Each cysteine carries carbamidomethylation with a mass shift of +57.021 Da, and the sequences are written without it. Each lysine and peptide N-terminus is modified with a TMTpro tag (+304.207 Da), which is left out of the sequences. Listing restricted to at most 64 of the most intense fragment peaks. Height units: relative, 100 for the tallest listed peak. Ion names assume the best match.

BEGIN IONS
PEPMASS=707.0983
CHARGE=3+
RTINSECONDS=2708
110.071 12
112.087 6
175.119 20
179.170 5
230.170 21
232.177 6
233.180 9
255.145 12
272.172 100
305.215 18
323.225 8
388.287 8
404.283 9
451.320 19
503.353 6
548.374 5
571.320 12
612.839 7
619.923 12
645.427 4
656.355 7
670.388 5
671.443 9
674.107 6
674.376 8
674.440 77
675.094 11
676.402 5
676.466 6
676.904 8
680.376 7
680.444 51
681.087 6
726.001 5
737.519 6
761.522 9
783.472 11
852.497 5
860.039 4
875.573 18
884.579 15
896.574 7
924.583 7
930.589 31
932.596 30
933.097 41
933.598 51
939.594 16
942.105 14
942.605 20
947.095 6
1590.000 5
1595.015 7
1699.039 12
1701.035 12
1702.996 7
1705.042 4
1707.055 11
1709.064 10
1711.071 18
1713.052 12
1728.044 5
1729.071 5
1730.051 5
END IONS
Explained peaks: y2+ 272.172, precursor-H3PO4+++ 674.440, y1+ 175.119, whole tag 305.215, b8-H3PO4++ 875.573, y5+ 571.320, y2-NH3+ 255.145, b3-H3PO4++ 619.923, y7+ 783.472, b6-H3PO4++ 761.522, b4-H3PO4++ 676.466, b1+ 737.519, immonium R-NH3 112.087, y8-H3PO4+ 852.497, b5-H3PO4++ 726.001, y6+ 670.388, b7++ 860.039
Candidates:
* KKS[Phospho]IVAVEPR	99%
Modified residues: phosphorylation on S3
Backbone bonds with an ion: 7 of 9
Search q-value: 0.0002
Precursor neutral mass: 2118.273 Da
Residues whose order the peaks leave open: K2-S3, A6-V7

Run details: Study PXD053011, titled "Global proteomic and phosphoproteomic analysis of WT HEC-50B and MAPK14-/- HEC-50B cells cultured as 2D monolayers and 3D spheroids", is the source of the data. Sample: Homo sapiens. Conditions of this sample: strain: HEC-50B; material: cells; time: 12 days culture; extract: phosphopeptides (Fe-NTA enrichment); mixed conditions: wild type and MAPK14 knockout, 2D monolayer and 3D spheroid; fraction: 4. Proteolysis was carried out with trypsin. The instrument was Orbitrap Exploris 480, and the fragmentation method was HCD.